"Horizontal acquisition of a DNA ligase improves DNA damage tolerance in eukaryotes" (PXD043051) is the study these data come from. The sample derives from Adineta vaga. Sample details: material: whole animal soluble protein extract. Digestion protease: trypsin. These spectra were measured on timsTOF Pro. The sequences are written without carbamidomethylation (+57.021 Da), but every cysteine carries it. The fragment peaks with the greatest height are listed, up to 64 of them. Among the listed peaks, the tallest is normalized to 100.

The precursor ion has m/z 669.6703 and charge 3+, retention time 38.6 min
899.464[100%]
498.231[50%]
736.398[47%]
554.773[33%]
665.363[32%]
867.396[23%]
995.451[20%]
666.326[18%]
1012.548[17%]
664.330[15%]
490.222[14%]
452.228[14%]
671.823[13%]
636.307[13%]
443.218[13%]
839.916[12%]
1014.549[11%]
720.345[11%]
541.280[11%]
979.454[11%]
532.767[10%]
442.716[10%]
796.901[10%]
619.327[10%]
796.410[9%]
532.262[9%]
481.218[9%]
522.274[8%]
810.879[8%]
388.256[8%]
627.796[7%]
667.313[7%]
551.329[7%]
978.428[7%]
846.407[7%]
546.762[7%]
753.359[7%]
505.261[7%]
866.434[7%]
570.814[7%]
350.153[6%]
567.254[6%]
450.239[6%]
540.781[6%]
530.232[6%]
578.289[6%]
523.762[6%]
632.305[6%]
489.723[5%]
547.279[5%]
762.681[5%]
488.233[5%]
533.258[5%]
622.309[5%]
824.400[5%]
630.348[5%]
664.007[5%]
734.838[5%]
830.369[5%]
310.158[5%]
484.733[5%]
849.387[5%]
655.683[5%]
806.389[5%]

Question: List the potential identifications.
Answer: KDHADVSNQLYANYAIGK (0.99)

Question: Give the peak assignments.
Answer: y4+ = 388.256; y6+ = 665.363; y7+ = 736.398; y8+ = 899.464; y8++ = 450.239; y9+ = 1012.548; y10++ = 570.814; b4+ = 452.228; b5+ = 567.254; b6+ = 666.326; b7+ = 753.359; b8+ = 867.396; b9+ = 995.451; b9++ = 498.231; b10++ = 554.773; b11++ = 636.307; b12++ = 671.823; b8-H2O+ = 849.387; b9-NH3+ = 978.428; b9-NH3++ = 489.723; b11-NH3++ = 627.796

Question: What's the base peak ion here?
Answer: m/z 899.464: y8+, the last 8 residues (YANYAIGK), charge 1+.

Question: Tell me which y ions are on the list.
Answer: y4, y6, y7, y8, y9 and y10.

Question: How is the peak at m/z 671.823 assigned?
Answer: Ion b12++ is the peak at m/z 671.823: the first 12 residues (KDHADVSNQLYA), charge 2+.

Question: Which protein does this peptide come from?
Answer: Vacuolar proton pump subunit B (EDS130_LOCUS17634, A0A814KS23, Adineta ricciae), residues 429 to 446; number of other genes with the same peptide: 10.